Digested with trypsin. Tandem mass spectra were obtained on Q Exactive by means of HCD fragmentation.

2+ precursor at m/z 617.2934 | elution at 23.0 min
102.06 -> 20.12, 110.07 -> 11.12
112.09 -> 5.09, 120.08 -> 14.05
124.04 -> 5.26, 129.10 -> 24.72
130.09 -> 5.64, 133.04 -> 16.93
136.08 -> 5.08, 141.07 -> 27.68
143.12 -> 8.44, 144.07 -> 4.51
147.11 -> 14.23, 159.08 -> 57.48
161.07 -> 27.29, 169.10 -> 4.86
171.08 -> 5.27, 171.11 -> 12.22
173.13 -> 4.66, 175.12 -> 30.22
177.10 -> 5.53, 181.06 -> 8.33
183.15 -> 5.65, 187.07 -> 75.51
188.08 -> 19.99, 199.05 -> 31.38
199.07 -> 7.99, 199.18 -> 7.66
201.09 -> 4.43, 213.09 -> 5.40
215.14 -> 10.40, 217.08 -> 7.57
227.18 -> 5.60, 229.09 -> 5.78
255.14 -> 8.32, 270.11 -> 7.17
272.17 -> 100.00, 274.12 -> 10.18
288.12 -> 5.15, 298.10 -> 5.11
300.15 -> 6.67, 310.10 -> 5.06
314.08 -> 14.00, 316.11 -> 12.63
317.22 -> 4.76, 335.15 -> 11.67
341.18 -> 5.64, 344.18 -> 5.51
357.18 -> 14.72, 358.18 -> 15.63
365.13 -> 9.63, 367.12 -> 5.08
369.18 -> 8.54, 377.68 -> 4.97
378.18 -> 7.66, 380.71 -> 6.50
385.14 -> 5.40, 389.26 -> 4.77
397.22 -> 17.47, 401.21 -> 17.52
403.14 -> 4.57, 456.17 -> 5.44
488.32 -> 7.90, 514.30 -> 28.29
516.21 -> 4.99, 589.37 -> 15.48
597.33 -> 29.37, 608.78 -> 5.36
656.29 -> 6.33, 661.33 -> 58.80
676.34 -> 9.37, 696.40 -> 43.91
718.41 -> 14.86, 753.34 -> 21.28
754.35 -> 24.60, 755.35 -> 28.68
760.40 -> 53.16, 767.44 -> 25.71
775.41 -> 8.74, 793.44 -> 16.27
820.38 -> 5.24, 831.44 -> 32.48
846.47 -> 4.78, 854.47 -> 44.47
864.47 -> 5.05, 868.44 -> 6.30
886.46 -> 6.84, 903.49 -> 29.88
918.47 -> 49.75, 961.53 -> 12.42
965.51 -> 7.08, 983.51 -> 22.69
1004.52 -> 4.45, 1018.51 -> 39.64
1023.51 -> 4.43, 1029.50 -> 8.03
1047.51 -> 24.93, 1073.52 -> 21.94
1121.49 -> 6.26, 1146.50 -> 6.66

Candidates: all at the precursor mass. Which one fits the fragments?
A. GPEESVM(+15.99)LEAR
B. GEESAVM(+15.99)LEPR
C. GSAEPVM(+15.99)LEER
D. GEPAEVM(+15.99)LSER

B: GEESAVM(+15.99)LEPR. Matched b and y ions: 1 for A, 13 for B, 1 for C and 3 for D.

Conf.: 99%
Fragment annotation: 102.06 (Imm-E) | 112.09 (Imm-R-NH3) | 159.08 (a2) | 175.12 (y1) | 187.07 (b2) | 255.14 (y2-NH3) | 272.17 (y2) | 288.12 (a3) | 298.10 (b3-H2O) | 316.11 (b3) | 380.71 (y6^2+) | 385.14 (b4-H2O) | 401.21 (y3) | 403.14 (b4) | 456.17 (b5-H2O) | 514.30 (y4) | 597.33 (y5-CH4SO) | 608.78 (prec-NH3^2+) | 656.29 (b7-CH4SO) | 661.33 (y5) | 696.40 (y6-CH4SO) | 760.40 (y6) | 767.44 (y7-CH4SO) | 831.44 (y7) | 854.47 (y8-CH4SO) | 918.47 (y8) | 983.51 (y9-CH4SO) | 1029.50 (y9-H2O) | 1047.51 (y9)